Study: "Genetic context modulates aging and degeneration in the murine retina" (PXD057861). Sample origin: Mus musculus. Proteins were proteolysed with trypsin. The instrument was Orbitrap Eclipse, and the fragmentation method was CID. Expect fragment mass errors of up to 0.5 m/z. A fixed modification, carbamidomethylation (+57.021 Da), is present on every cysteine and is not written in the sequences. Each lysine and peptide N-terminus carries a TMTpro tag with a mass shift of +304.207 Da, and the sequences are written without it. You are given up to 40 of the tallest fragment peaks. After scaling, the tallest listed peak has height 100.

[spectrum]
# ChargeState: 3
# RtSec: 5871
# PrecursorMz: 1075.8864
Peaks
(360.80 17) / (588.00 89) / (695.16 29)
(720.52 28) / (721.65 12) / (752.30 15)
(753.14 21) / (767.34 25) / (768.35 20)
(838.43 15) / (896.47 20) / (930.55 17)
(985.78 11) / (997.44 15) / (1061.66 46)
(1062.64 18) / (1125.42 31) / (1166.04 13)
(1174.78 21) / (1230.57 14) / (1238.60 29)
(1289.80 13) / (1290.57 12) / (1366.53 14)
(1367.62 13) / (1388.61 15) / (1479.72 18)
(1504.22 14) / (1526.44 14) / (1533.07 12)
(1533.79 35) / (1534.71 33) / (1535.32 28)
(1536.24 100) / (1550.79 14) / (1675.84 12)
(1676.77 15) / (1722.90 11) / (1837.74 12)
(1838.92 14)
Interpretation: SEMDETQIQLAGDDVDLPEDLRK (secure, 99%)
Modified residues: only the fixed ones | Molecular formula: C124[13C]14H227N31[15N]4O50S | Monoisotopic mass: 3224.6368 Da | Protein: Complexin-4 (Cplx4, Q80WM3) | Protein positions: 86-108 | Precursor neutral mass: 3224.637 Da | Stretches of unproven order: S1-D4, G12-D13, P18-D20, L21-R22
Peak identities:
* 720.52 = y3 +LRK
* 360.80 = y3^2
* 1061.66 = y6 +PED
* 1174.78 = y7 +L
* 588.00 = y7^2
* 1289.80 = y8 +D
* 1675.84 = y12
* 838.43 = y12^2
* 930.55 = y14^2 +LA
* 1166.04 = y18^2
* 1230.57 = y19^2 +E
* 767.34 = b4
* 896.47 = b5 +E
* 997.44 = b6 +T
* 1125.42 = b7 +Q
* 1238.60 = b8 +I
* 1366.53 = b9 +Q
* 1479.72 = b10 +L
* 1550.79 = b11 +A
* 1722.90 = b13 +GD
* 1837.74 = b14 +D
* 1388.61 = b22^2
* 985.78 = y15-H2O^2
* 695.16 = y9^2 or y16-H2O^3
* 721.65 = y3+i
* 1062.64 = y6+i
* 1367.62 = b9+i
* 1676.77 = y12+i
* 1838.92 = b14+i